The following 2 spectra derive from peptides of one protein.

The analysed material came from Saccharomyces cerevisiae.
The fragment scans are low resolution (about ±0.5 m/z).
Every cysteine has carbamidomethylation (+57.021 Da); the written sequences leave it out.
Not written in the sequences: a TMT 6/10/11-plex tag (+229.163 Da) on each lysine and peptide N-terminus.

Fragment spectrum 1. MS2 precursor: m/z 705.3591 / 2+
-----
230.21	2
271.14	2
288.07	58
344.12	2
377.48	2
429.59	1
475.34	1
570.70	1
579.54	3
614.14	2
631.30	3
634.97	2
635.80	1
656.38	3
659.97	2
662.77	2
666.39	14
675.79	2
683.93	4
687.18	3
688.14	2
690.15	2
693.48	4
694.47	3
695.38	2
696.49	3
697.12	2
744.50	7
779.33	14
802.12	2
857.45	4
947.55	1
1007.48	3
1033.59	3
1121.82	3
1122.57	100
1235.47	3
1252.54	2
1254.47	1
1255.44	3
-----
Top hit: FCELPMDLR
Probability: 99%
Close rivals: none in contention
Identified fragments:
-----
230.21	2 n/a
271.14	2 n/a
288.07	58 y2
344.12	2 n/a
377.48	2 b1
429.59	1 n/a
475.34	1 n/a
570.70	1 n/a
579.54	3 n/a
614.14	2 n/a
631.30	3 y5
634.97	2 n/a
635.80	1 n/a
656.38	3 n/a
659.97	2 n/a
662.77	2 n/a
666.39	14 b3
675.79	2 n/a
683.93	4 n/a
687.18	3 n/a
688.14	2 n/a
690.15	2 n/a
693.48	4 n/a
694.47	3 n/a
695.38	2 n/a
696.49	3 parent-H2O++
697.12	2 n/a
744.50	7 y6
779.33	14 b4
802.12	2 n/a
857.45	4 n/a
947.55	1 n/a
1007.48	3 b6
1033.59	3 y8
1121.82	3 n/a
1122.57	100 b7
1235.47	3 b8
1252.54	2 n/a
1254.47	1 n/a
1255.44	3 n/a
-----

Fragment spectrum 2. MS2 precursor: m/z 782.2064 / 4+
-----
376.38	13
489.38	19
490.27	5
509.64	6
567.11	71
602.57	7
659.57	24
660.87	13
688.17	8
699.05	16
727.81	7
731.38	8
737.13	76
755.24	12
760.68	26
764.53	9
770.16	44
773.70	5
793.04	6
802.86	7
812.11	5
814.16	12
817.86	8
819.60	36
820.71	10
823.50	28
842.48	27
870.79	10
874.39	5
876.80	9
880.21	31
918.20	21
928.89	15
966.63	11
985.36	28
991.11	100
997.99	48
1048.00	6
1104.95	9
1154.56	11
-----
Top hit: ITSKEDLEKTFNNVCGLLK
Probability: 99%
Close rivals: none in contention
Identified fragments:
-----
376.38	13 y1
489.38	19 y2
490.27	5 y2 M+1
509.64	6 b5++
567.11	71 b6++
602.57	7 y3
659.57	24 y4
660.87	13 b11+++
688.17	8 b8++
699.05	16 b12+++
727.81	7 n/a
731.38	8 n/a
737.13	76 b13+++
755.24	12 n/a
760.68	26 n/a
764.53	9 n/a
770.16	44 b14+++
773.70	5 n/a
793.04	6 n/a
802.86	7 n/a
812.11	5 n/a
814.16	12 n/a
817.86	8 n/a
819.60	36 y5
820.71	10 y5 M+1
823.50	28 b15+++
842.48	27 b16+++
870.79	10 n/a
874.39	5 n/a
876.80	9 y11++
880.21	31 b17+++
918.20	21 n/a
928.89	15 y18+++
966.63	11 n/a
985.36	28 n/a
991.11	100 n/a
997.99	48 y13++
1048.00	6 b12++
1104.95	9 b13++
1154.56	11 b14++
-----

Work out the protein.
Ribosomal RNA-processing protein 12 (RRP12, Q12754).

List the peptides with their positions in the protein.
FCELPMDLR (571-579), ITSKEDLEKTFNNVCGLLK (681-699).

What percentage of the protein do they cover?
28 of its 1228 residues (2%).